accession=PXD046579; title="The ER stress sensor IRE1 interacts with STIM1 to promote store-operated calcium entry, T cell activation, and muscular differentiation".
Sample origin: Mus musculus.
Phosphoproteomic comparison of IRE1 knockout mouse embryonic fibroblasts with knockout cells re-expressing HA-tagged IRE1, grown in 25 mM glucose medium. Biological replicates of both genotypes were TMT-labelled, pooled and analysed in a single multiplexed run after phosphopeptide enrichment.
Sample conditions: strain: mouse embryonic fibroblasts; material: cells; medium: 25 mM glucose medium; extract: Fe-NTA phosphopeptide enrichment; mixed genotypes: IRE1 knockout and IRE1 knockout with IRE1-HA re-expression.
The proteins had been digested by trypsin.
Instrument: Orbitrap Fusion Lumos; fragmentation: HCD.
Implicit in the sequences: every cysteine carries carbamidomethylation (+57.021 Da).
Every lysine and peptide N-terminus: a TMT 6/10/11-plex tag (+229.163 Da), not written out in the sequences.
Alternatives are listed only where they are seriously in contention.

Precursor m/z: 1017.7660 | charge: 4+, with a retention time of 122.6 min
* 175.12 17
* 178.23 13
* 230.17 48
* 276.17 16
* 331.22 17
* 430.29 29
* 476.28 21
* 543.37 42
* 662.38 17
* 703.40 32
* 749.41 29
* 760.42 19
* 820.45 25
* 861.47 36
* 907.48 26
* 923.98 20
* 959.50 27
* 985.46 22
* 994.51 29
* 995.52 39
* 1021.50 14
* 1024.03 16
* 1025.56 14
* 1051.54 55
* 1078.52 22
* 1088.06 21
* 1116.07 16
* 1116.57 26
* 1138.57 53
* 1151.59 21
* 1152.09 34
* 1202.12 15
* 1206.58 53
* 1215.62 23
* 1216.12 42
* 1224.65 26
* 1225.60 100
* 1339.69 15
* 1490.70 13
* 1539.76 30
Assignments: 175.12 [y1], 276.17 [y2], 476.28 [y4], 662.38 [y6], 749.41 [y7], 820.45 [y8], 907.48 [y9], 994.51 [y10], 1051.54 [y11], 1138.57 [y12], 1225.60 [y13], 1539.76 [y17], 331.22 [b1], 430.29 [b2], 543.37 [b3], 703.40 [b4], 760.42 [b5], 861.47 [b6], 1021.50 [b7], 1078.52 [b8], 1206.58 [b9], 923.98 [b13++], 959.50 [b14++], 1116.07 [b19++], 1151.59 [b20++], 1215.62 [b21++], 230.17 [whole tag], 1116.57 [b19++ 13C], 1152.09 [b20++ 13C], 1216.12 [b21++ 13C]
Leading candidate: TVLCGTCGQPADKAAGGAGAQVGGSISSGSSASSVTVTR
Est. probability: 0.99
Mods: only the fixed ones; Calculated monoisotopic mass: 4067.0418 Da; Mass error: -1.7 ppm; Intensity explained: 83%; Bonds covered: 26 of 38; Order taken from the database: P10-K13, A15-G19, G23-I26, S34-V35, T36-V37